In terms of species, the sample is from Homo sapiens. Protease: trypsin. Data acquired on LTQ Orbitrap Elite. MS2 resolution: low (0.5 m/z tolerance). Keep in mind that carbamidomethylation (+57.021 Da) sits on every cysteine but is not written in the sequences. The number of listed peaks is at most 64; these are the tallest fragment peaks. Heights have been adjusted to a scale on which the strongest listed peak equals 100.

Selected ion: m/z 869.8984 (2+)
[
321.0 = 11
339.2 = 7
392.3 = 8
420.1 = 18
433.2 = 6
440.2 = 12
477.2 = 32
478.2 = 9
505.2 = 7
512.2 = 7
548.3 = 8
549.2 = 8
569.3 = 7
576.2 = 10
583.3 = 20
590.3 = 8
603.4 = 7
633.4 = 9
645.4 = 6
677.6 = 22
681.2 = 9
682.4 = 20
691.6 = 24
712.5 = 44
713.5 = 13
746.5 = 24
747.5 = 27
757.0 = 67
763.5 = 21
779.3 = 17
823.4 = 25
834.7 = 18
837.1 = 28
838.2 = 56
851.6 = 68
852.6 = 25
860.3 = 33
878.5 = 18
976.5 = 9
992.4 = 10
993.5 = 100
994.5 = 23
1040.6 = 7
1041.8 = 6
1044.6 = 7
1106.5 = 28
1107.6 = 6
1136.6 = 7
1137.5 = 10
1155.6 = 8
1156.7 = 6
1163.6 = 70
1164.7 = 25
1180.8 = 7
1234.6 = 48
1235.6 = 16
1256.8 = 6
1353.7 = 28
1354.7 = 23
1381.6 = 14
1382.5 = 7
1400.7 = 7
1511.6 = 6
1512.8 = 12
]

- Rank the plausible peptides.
  1. LLMM(ox)AGIDDCYTSAR(+6) (95%)

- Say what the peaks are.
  {"y3": 339.2, "y4": 440.2, "y5": 603.4, "y6": 763.5, "y7": 878.5, "y8": 993.5, "y9": 1106.5, "y10": 1163.6, "y11": 1234.6, "y12": 1381.6, "y12 2+": 691.6, "y13": 1512.8, "y13 2+": 757.0, "b4": 505.2, "b5": 576.2, "b6": 633.4, "b7": 746.5, "b9": 976.5, "b10": 1136.6, "b12": 1400.7, "y12-H2O 2+": 682.4, "a5": 548.3, "y8 iso1": 994.5, "y9 iso1": 1107.6, "y10 iso1": 1164.7, "y11 iso1": 1235.6, "y12 iso1": 1382.5}